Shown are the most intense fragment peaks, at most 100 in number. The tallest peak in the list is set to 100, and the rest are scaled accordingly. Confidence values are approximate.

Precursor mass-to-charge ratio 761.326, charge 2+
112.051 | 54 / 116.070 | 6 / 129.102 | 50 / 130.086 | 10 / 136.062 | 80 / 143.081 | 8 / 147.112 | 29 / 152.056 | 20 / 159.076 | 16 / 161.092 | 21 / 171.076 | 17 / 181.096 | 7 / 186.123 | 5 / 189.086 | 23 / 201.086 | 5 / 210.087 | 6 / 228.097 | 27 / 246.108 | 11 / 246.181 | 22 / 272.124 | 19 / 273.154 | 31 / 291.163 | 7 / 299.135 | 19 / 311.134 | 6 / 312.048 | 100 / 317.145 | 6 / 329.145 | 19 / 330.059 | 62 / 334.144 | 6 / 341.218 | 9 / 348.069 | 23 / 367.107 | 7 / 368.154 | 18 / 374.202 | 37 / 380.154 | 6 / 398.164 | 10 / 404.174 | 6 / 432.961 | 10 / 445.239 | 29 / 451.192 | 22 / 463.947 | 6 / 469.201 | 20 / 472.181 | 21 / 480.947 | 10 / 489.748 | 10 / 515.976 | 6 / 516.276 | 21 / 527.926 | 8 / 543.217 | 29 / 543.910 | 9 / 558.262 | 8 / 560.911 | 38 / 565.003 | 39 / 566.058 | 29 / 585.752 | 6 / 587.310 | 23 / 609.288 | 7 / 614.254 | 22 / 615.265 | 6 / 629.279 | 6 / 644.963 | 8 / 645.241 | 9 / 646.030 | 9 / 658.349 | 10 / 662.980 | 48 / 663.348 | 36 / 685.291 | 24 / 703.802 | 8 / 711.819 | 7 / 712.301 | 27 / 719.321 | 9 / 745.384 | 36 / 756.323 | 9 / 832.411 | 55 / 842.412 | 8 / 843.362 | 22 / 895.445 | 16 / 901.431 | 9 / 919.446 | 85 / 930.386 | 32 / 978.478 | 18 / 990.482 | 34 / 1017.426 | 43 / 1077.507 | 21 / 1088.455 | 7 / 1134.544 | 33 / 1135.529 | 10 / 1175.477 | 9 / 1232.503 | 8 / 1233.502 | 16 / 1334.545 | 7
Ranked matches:
1. TSTGSASSSAAAATGS[+79.9663]K (65%)
2. TSTGSASSSAAAAT[+79.9663]GSK (30%)
Precursor neutral mass: 1520.637 Da
Explained peaks (best match):
m/z 129.102: y1-H2O
m/z 130.086: y1-NH3
m/z 143.081: int. AA
m/z 147.112: y1
m/z 159.076: int. TG
m/z 161.092: a2
m/z 171.076: b2-H2O
m/z 189.086: b2
m/z 228.097: int. STG-H2O
m/z 246.108: int. STG
m/z 272.124: b3-H2O
m/z 273.154: y3-H3PO4
m/z 317.145: int. TGSA
m/z 329.145: b4-H2O
m/z 374.202: y4-H3PO4
m/z 445.239: y5-H3PO4
m/z 472.181: y4
m/z 516.276: y6-H3PO4
m/z 543.217: y5
m/z 587.310: y7-H3PO4
m/z 614.254: y6
m/z 658.349: y8-H3PO4
m/z 685.291: y7
m/z 745.384: y9-H3PO4
m/z 756.323: y8
m/z 832.411: y10-H3PO4
m/z 843.362: y9
m/z 919.446: y11-H3PO4
m/z 930.386: y10
m/z 990.482: y12-H3PO4
m/z 1017.426: y11
m/z 1077.507: y13-H3PO4
m/z 1088.455: y12
m/z 1134.544: y14-H3PO4
m/z 1175.477: y13
m/z 1232.503: y14

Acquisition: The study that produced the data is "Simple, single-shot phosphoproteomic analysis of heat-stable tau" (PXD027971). The study covers Macaca mulatta and Rattus norvegicus. The sample: material: dorsolateral prefrontal cortex; time: 15.5 years of age; age group: young; extract: heat-stable fraction, TiO2 phosphopeptide enrichment. Protease for the digest: trypsin. Analysis was carried out on Q Exactive.